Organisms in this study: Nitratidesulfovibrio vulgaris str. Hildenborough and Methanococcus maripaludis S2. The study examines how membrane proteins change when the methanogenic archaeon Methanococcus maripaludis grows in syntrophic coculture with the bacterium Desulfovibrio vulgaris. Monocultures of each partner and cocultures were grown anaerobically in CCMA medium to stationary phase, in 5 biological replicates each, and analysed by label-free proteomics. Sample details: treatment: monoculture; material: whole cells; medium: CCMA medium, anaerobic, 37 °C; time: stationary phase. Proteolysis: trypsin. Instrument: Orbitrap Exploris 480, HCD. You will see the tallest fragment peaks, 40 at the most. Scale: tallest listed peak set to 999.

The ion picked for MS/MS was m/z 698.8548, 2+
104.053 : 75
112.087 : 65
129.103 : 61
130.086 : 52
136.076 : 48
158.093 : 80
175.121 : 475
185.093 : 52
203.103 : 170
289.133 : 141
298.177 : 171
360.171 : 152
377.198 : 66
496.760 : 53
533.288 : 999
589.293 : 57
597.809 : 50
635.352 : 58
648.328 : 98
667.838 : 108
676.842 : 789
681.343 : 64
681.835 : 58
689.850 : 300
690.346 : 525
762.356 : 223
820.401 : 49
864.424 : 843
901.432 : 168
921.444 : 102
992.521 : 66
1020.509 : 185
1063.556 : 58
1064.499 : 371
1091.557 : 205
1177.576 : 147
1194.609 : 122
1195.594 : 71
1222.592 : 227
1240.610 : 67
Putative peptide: TTIYRNDGVAMR, probability 99%
Mods: none
Calculated mass: 1395.6929 Da
Precursor error: +1.5 ppm
Cleavages seen: 8 of 11
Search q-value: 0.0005
Protein match: Methyl-coenzyme M reductase subunit gamma (mcrG, Q6LWZ6)
Position in protein: 218-229
Protein's organism: Methanococcus maripaludis
Measured neutral mass: 1395.695 Da
Ion assignments: 533.288 = y5; 864.424 = b7; 690.346 = prec-NH3^2; 175.121 = y1; 1064.499 = y9-NH3; 689.850 = prec-H2O^2; 1222.592 = b11; 762.356 = y7; 1091.557 = b10; 1020.509 = b9; 298.177 = b3-H2O; 203.103 = b2; 901.432 = y8-NH3; 360.171 = y3-NH3; 1177.576 = y10-NH3; 289.133 = y2-NH3; 1194.609 = y10; 921.444 = b8; 648.328 = y11^2; 158.093 = y1-NH3; 104.053 = immonium M; 992.521 = a9; 377.198 = y3; 112.087 = immonium R-NH3; 635.352 = b5; 1063.556 = a10; 589.293 = y10-NH3^2; 185.093 = b2-H2O; 597.809 = y10^2; 136.076 = immonium Y